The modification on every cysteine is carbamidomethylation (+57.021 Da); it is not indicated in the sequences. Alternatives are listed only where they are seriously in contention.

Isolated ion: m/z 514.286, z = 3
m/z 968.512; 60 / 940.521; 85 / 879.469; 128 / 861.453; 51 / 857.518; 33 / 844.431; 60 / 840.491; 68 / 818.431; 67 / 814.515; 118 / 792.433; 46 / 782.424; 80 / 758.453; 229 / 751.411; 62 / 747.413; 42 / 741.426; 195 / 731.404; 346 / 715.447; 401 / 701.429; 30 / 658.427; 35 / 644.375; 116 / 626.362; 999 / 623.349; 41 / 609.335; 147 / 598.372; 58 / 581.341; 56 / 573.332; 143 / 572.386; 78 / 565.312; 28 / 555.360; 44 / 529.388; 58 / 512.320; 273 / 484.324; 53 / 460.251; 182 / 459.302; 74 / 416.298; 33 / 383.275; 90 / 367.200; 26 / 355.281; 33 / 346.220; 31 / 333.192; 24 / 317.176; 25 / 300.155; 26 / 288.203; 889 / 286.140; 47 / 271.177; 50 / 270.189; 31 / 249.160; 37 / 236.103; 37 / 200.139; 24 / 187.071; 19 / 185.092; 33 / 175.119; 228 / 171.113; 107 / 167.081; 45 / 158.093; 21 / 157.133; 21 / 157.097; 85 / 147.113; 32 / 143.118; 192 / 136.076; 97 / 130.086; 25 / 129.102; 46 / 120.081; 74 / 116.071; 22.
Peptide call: RLLENPSSALGDIR, firm
Elemental formula: C65H113N21O22 | Calculated mass: 1539.8369 Da | Matched intensity: 65% | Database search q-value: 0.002 | Source protein: Cartilage intermediate layer protein 2 (Cilp2, D3Z7H8) | Location: 1122-1135 | Organism: Mus musculus | Precursor neutral mass: 1539.836 Da | Peptide ends: one end was not made by the enzyme
Matched peaks:
m/z 626.362: b5
m/z 288.203: y2
m/z 731.404: y7
m/z 512.320: b4
m/z 175.119: y1
m/z 143.118: internal LG-CO
m/z 460.251: y4
m/z 609.335: b5-NH3
m/z 573.332: y5
m/z 879.469: b8-H2O
m/z 644.375: y6
m/z 171.113: internal LG
m/z 383.275: b3
m/z 940.521: a9
m/z 157.097: internal PS-CO
m/z 818.431: y8
m/z 968.512: b9
m/z 484.324: a4
m/z 271.177: y2-NH3
m/z 286.140: internal LGD
m/z 792.433: b7-H2O
m/z 167.081: internal PS-H2O
m/z 185.092: internal PS
m/z 355.281: a3
m/z 270.189: b2
m/z 158.093: y1-NH3

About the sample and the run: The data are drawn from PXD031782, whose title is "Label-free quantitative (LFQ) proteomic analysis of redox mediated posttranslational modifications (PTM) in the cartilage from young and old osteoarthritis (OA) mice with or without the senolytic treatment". Taxon: Mus musculus. Digestion of the proteins employed trypsin. Measured on Q Exactive HF.